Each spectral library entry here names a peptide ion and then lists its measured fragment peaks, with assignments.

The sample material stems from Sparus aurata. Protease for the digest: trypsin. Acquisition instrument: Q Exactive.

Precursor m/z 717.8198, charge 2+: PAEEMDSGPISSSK
  moz=101.0709, y=16
  moz=102.0549, y=16, assignment=E immonium
  moz=110.0711, y=21
  moz=115.0863, y=21
  moz=116.0703, y=12
  moz=129.1018, y=35, assignment=y1-18
  moz=130.0858, y=17, assignment=y1-17
  moz=141.1015, y=74, assignment=a2
  moz=143.0806, y=11
  moz=147.1121, y=31, assignment=y1
  moz=169.0963, y=100, assignment=b2
  moz=173.0914, y=12, assignment=internal-AE-28
  moz=175.1184, y=28
  moz=183.1484, y=22
  moz=187.0706, y=8
  moz=189.0862, y=17
  moz=200.1018, y=8
  moz=201.0860, y=18, assignment=internal-AE
  moz=201.0969, y=8
  moz=201.1224, y=12, assignment=internal-IS
  moz=212.1021, y=9
  moz=216.1330, y=8, assignment=y2-18
  moz=234.1434, y=20, assignment=y2
  moz=240.0963, y=10
  moz=257.1229, y=17
  moz=258.1434, y=10
  moz=259.0909, y=16, assignment=internal-EE
  moz=266.1233, y=12
  moz=268.1281, y=8
  moz=270.1433, y=8, assignment=a3
  moz=282.8971, y=9
  moz=298.1382, y=45, assignment=b3
  moz=321.1747, y=20, assignment=y3
  moz=329.1913, y=36
  moz=330.1273, y=10, assignment=internal-AEE
  moz=333.1751, y=13
  moz=368.1551, y=17
  moz=408.2069, y=48, assignment=y4
  moz=427.1804, y=42, assignment=b4
  moz=442.0381, y=8
  moz=448.2003, y=16
  moz=458.2339, y=11
  moz=561.2850, y=8
  moz=587.2754, y=9
  moz=604.3167, y=25
  moz=618.3426, y=21, assignment=y6
  moz=675.3633, y=18, assignment=y7
  moz=702.3708, y=20
  moz=762.3942, y=37, assignment=y8
  moz=773.3507, y=8
  moz=777.3569, y=12
  moz=831.3738, y=9
  moz=848.3941, y=11
  moz=877.4221, y=49, assignment=y9
  moz=887.3935, y=12
  moz=944.4189, y=22
  moz=949.4432, y=23
  moz=1008.4632, y=32, assignment=y10
  moz=1031.4446, y=11
  moz=1088.4740, y=20
  moz=1089.4703, y=23
  moz=1137.5018, y=28, assignment=y11
  moz=1266.5449, y=29, assignment=y12
  moz=1337.5819, y=22, assignment=y13
Confidence: almost certain

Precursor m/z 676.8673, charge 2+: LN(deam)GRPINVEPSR
  moz=101.0709, y=12
  moz=102.0549, y=17, assignment=E immonium
  moz=110.0711, y=13
  moz=112.0867, y=9, assignment=R-17 immonium
  moz=113.0708, y=4
  moz=115.0863, y=10
  moz=129.1018, y=20
  moz=130.0858, y=7
  moz=130.0970, y=4
  moz=133.0603, y=7
  moz=136.0751, y=32
  moz=141.1016, y=5
  moz=143.1173, y=4
  moz=147.1121, y=20
  moz=158.0918, y=5, assignment=y1-17
  moz=159.0759, y=5
  moz=171.0758, y=5
  moz=171.1122, y=4
  moz=173.0551, y=6, assignment=internal-N(deam)G
  moz=173.1278, y=5
  moz=175.1182, y=39, assignment=y1
  moz=185.0913, y=7, assignment=internal-PS
  moz=197.1027, y=5
  moz=199.1065, y=7, assignment=internal-EP-28
  moz=201.1226, y=14, assignment=a2
  moz=213.0859, y=8
  moz=217.0810, y=4
  moz=225.0971, y=5
  moz=227.1018, y=4, assignment=internal-EP
  moz=229.1176, y=6, assignment=b2
  moz=230.0765, y=5
  moz=235.0733, y=5
  moz=244.1646, y=5
  moz=272.1705, y=5
  moz=276.0641, y=4
  moz=282.1439, y=7
  moz=287.1340, y=5
  moz=342.1757, y=14, assignment=y3-17
  moz=359.2019, y=31, assignment=y3
  moz=374.1688, y=4
  moz=376.2080, y=5
  moz=442.2391, y=9, assignment=b4
  moz=450.1967, y=4
  moz=562.8094, y=100, assignment=y10^2
  moz=611.8115, y=4, assignment=y11-17^2
  moz=612.3781, y=8
  moz=620.3223, y=15, assignment=y11^2
  moz=657.3039, y=6
  moz=667.8600, y=7, assignment=precursor-18^2
  moz=668.3567, y=15, assignment=precursor-17^2
  moz=693.2695, y=4
  moz=701.3541, y=4, assignment=y6
  moz=751.4026, y=10
  moz=766.4194, y=8, assignment=b7
  moz=770.8678, y=14
  moz=813.8903, y=5
  moz=827.8871, y=24
  moz=832.4109, y=4
  moz=911.4890, y=24, assignment=y8
  moz=925.4610, y=5
  moz=966.5310, y=5, assignment=a9
  moz=980.4910, y=7
  moz=994.5259, y=23, assignment=b9
  moz=1043.4594, y=5
Confidence: almost certain

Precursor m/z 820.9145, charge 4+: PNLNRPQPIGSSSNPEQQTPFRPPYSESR
  moz=262.1500, y=22, assignment=y2
  moz=282.8998, y=10
  moz=295.1097, y=11
  moz=325.1862, y=11, assignment=b3
  moz=396.7260, y=11
  moz=410.7233, y=34, assignment=b7^2
  moz=459.2502, y=20, assignment=b8^2
  moz=501.7946, y=14
  moz=515.7917, y=14, assignment=b9^2
  moz=565.3332, y=18
  moz=574.2915, y=16
  moz=595.3284, y=11, assignment=b5
  moz=606.9633, y=21, assignment=y15^3
  moz=618.3099, y=19, assignment=y10^2
  moz=663.8604, y=43
  moz=697.4340, y=26
  moz=707.3765, y=11
  moz=719.8868, y=15
  moz=732.3667, y=10
  moz=732.8655, y=13, assignment=y12^2
  moz=733.3640, y=16, assignment=y12^2 iso1
  moz=745.3348, y=10
  moz=763.9003, y=13
  moz=773.3970, y=13
  moz=785.8334, y=14
  moz=789.3712, y=14
  moz=796.8932, y=17, assignment=y13^2
  moz=797.3917, y=26, assignment=y13^2 iso1
  moz=803.4077, y=16, assignment=b7-17
  moz=812.3941, y=13
  moz=816.9024, y=16
  moz=835.3900, y=13, assignment=y7
  moz=860.5227, y=15
  moz=861.4130, y=10, assignment=y14^2
  moz=861.9141, y=16, assignment=y14^2 iso1
  moz=909.9388, y=100, assignment=y15^2
  moz=924.4330, y=10
  moz=959.9468, y=10
  moz=960.4470, y=20
  moz=966.9619, y=19, assignment=y16^2
  moz=986.1506, y=12, assignment=y26^3
  moz=1009.4781, y=10
  moz=1010.4774, y=17, assignment=y17^2
  moz=1023.8423, y=14, assignment=y27^3
  moz=1024.1721, y=35, assignment=y27^3 iso1
  moz=1053.9954, y=17, assignment=y18^2
  moz=1056.1841, y=15
  moz=1056.8468, y=15
  moz=1060.0044, y=16
  moz=1061.8533, y=28, assignment=y28^3
  moz=1069.6354, y=10
  moz=1071.6162, y=100
  moz=1097.5063, y=12, assignment=y19^2
  moz=1116.5189, y=10
  moz=1117.5040, y=18, assignment=y20-17^2
  moz=1126.0184, y=67, assignment=y20^2
  moz=1142.6495, y=38
  moz=1183.0635, y=10
  moz=1218.5790, y=11, assignment=y10-17
  moz=1231.0822, y=11, assignment=y22^2
  moz=1271.7029, y=10
  moz=1326.7174, y=13
  moz=1328.7203, y=32
  moz=1462.7310, y=12, assignment=b14
Confidence: highly likely

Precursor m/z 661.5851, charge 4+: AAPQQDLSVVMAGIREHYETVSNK
  moz=185.1640, y=6
  moz=198.1227, y=9, assignment=internal-PQ-28
  moz=199.1796, y=7
  moz=201.1223, y=14, assignment=internal-LS
  moz=203.1198, y=7
  moz=215.1382, y=6
  moz=226.1173, y=55, assignment=internal-PQ
  moz=243.1441, y=6, assignment=y2-18
  moz=244.0916, y=8, assignment=internal-QD
  moz=261.1544, y=14, assignment=y2
  moz=326.1562, y=7
  moz=348.1857, y=29, assignment=y3
  moz=354.1751, y=21, assignment=internal-PQQ
  moz=355.1222, y=7
  moz=357.1737, y=6, assignment=internal-QDL
  moz=375.6903, y=9
  moz=434.2300, y=7
  moz=447.2534, y=7, assignment=y4
  moz=469.2019, y=34, assignment=internal-PQQD
  moz=545.5992, y=16, assignment=y14^3
  moz=548.3008, y=20, assignment=y5
  moz=578.6233, y=12, assignment=y15^3
  moz=582.2847, y=18, assignment=internal-PQQDL
  moz=585.7673, y=6
  moz=594.7736, y=6
  moz=621.8074, y=7
  moz=622.0545, y=5
  moz=626.0639, y=16, assignment=y22^4
  moz=626.3148, y=17, assignment=y22^4 iso1
  moz=626.5652, y=19, assignment=y22^4 iso2
  moz=634.2816, y=8
  moz=635.3047, y=8
  moz=637.2905, y=7
  moz=651.3063, y=25
  moz=669.3165, y=29, assignment=internal-PQQDLS
  moz=677.3422, y=16, assignment=y6
  moz=688.3472, y=7, assignment=y11^2
  moz=716.8586, y=47, assignment=y12^2
  moz=743.3704, y=6, assignment=y13-18^2
  moz=743.8684, y=9, assignment=y13-17^2
  moz=750.3736, y=20
  moz=752.3767, y=77, assignment=y13^2
  moz=768.3848, y=25
  moz=794.3812, y=5
  moz=795.3884, y=9
  moz=796.0604, y=9
  moz=796.3934, y=17
  moz=808.8889, y=5, assignment=y14-18^2
  moz=809.3862, y=9, assignment=y14-17^2
  moz=817.8965, y=100, assignment=y14^2
  moz=829.0743, y=7
  moz=831.4208, y=6
  moz=834.4160, y=11, assignment=y22^3
  moz=840.4049, y=11, assignment=y7
  moz=849.4385, y=5
  moz=858.9213, y=7, assignment=y15-17^2
  moz=867.4319, y=64, assignment=y15^2
  moz=916.9652, y=14, assignment=y16^2
  moz=960.4810, y=26, assignment=y17^2
  moz=1017.0239, y=6, assignment=y18^2
  moz=1057.5100, y=6
  moz=1074.5403, y=9, assignment=y19^2
  moz=1138.5667, y=9, assignment=y20^2
  moz=1287.6069, y=6
Confidence: almost certain

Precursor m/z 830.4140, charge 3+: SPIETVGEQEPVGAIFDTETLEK
  moz=175.1178, y=28
  moz=183.1482, y=39
  moz=185.0908, y=29, assignment=b2
  moz=185.1273, y=23
  moz=185.1635, y=28
  moz=197.1276, y=43
  moz=199.0698, y=20
  moz=199.1064, y=25
  moz=200.1382, y=21
  moz=201.1224, y=39
  moz=211.1428, y=52
  moz=212.1017, y=30
  moz=213.0857, y=34
  moz=215.1376, y=33
  moz=216.0965, y=21
  moz=217.0806, y=19
  moz=226.1177, y=19
  moz=227.1012, y=28
  moz=228.1329, y=57, assignment=internal-VGA
  moz=229.1172, y=23
  moz=242.1483, y=31, assignment=internal-GAI
  moz=244.1642, y=36
  moz=254.1487, y=44, assignment=internal-PVG
  moz=258.1074, y=28
  moz=258.1434, y=25, assignment=y2-18
  moz=260.1955, y=21
  moz=270.1071, y=20
  moz=276.1536, y=29, assignment=y2
  moz=280.1645, y=23, assignment=b3-18
  moz=284.1223, y=20
  moz=286.1015, y=23
  moz=298.1748, y=20, assignment=b3
  moz=311.1697, y=22
  moz=325.1849, y=32, assignment=internal-PVGA
  moz=329.1795, y=25
  moz=358.2107, y=35
  moz=442.2644, y=60
  moz=568.3240, y=54
  moz=648.8370, y=20
  moz=720.3765, y=29, assignment=y6
  moz=748.3841, y=22
  moz=785.8162, y=22
  moz=805.4044, y=39
  moz=806.3985, y=64
  moz=813.3909, y=27, assignment=b8
  moz=835.3967, y=40, assignment=y7
  moz=864.9825, y=28
  moz=885.4595, y=25
  moz=935.4467, y=23
  moz=941.4539, y=20, assignment=b9
  moz=946.9639, y=24
  moz=977.3422, y=76
  moz=982.4664, y=100, assignment=y8
  moz=1025.5636, y=21
  moz=1053.4794, y=20, assignment=b10-17
  moz=1070.4918, y=66, assignment=b10
  moz=1090.4213, y=23
  moz=1095.5471, y=34, assignment=y9
  moz=1096.5525, y=35, assignment=y9 iso1
  moz=1125.0399, y=19
  moz=1223.6112, y=50, assignment=y11
  moz=1224.6064, y=56, assignment=y11 iso1
  moz=1237.4961, y=24
  moz=1420.7340, y=25
Confidence: almost certain